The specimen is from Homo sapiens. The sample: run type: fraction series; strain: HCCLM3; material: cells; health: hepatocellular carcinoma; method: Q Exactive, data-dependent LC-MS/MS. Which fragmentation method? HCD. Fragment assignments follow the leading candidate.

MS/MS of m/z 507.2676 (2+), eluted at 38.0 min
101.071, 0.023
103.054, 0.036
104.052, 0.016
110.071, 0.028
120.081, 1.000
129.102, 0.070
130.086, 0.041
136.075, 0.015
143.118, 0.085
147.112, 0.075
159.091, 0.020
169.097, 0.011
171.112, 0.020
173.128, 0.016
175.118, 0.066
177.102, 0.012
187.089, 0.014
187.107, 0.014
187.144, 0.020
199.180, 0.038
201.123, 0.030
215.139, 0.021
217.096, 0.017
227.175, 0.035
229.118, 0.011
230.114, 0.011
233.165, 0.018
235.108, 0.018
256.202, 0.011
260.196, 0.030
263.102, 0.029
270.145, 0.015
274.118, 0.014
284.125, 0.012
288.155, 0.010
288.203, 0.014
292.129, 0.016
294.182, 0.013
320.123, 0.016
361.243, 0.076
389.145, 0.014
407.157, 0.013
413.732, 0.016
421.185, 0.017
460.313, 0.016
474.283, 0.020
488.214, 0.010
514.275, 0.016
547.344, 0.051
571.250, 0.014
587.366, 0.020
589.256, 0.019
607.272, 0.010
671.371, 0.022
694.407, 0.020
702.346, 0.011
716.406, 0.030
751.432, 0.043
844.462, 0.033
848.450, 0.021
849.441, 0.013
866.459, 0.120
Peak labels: [(147.112, "y1 +K"), (260.196, "y2 +L"), (361.243, "y3 +T"), (460.313, "y4 +V"), (547.344, "y5 +S"), (694.407, "y6 +F"), (751.432, "y7 +G"), (866.459, "y8 +N[Deamidated]"), (263.102, "b2 +FN[Deamidated]"), (320.123, "b3 +G"), (129.102, "y1-H2O"), (130.086, "y1-NH3"), (848.450, "y8-H2O"), (235.108, "a2"), (292.129, "a3"), (169.097, "int(SV-H2O)"), (173.128, "int(VT-CO)"), (187.107, "int(SV)"), (187.144, "int(TL-CO)"), (201.123, "int(VT)"), (215.139, "int(TL)"), (270.145, "int(SVT-H2O)"), (288.155, "int(SVT)"), (407.157, "int(N[Deamidated]GFS)"), (120.081, "Imm-F")]
Possible identities:
  FN[Deamidated]GFSVTLK (firm)
Theoretical neutral mass: 1012.5229 Da; Precursor error: -2.3 ppm; Share of listed intensity explained: 69%; Bond coverage: 8 of 8; Source protein: Solute carrier family 25 member 3 (SLC25A3, Q00325); Protein's organism: Homo sapiens; Measured neutral mass: 1012.521 Da